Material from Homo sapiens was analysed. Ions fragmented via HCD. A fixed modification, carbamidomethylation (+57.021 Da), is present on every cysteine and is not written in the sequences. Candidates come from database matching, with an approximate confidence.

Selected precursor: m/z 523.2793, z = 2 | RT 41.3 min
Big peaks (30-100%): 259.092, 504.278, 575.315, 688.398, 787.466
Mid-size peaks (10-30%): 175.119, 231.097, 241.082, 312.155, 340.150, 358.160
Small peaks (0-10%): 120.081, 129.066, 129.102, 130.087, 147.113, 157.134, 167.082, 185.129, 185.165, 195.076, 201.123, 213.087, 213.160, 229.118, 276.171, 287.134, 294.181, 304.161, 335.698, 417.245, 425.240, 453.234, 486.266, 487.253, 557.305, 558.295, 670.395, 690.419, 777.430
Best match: EEVLASLER, very high
Theoretical neutral mass: 1044.5451 Da | Error: -1.0 ppm | Backbone bonds with an ion: 7 of 8 | Taxon: Homo sapiens | Residues whose order the peaks leave open: none
Peak annotations: {"int LA-CO": 157.134, "y_1": 175.119, "int LA": 185.129, "int VL-CO": 185.165, "int SL": 201.123, "int VL": 213.160, "int EV": 229.118, "a_2": 231.097, "b_2-H2O": 241.082, "b_2": 259.092, "y_2-NH3": 287.134, "y_2": 304.161, "y_6-H2O++": 335.698, "b_3-H2O": 340.150, "b_3": 358.160, "y_3": 417.245, "b_4-H2O": 453.234, "y_4-H2O": 486.266, "y_4-NH3": 487.253, "y_4": 504.278, "y_5-H2O": 557.305, "y_5": 575.315, "y_6": 688.398, "y_7": 787.466}